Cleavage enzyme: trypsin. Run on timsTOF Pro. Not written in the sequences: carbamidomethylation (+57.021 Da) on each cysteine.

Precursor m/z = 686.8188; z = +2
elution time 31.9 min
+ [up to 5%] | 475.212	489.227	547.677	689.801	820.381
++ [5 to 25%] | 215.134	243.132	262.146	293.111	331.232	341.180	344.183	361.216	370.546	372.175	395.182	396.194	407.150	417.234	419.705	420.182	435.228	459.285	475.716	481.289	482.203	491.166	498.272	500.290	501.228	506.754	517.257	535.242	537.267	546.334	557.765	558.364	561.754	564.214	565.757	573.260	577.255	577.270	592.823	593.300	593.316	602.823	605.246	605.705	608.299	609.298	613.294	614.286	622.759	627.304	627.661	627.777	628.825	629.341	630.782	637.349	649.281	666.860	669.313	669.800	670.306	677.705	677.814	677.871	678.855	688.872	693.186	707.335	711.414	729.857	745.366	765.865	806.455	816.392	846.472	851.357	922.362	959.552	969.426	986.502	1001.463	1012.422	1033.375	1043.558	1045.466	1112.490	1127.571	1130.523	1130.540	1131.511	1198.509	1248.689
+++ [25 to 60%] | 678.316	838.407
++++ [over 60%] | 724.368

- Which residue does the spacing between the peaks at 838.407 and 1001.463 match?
  Delta = 163.056; match: tyrosine (Y) (residue mass 163.063).

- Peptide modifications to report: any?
  No, none.

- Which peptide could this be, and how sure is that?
  1. ELEYNPEHVSR (prob. 99%)

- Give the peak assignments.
  215.134	a2
243.132	b2
262.146	y2
344.183	a3
361.216	y3
372.175	b3
407.150	int(EYN)
419.705	y7++
498.272	y4
535.242	b4
565.757	y9++
609.298	y5-H2O
613.294	y10-H2O++
627.304	y5
649.281	b5
677.814	prec-H2O++
678.316	prec-NH3++
707.335	y6-NH3
724.368	y6
838.407	y7
1001.463	y8
1012.422	b8
1112.490	y9-H2O
1130.523	y9
1198.509	b10

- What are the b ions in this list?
  b2, b3, b4, b5, b8 and b10.

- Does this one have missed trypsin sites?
  Zero.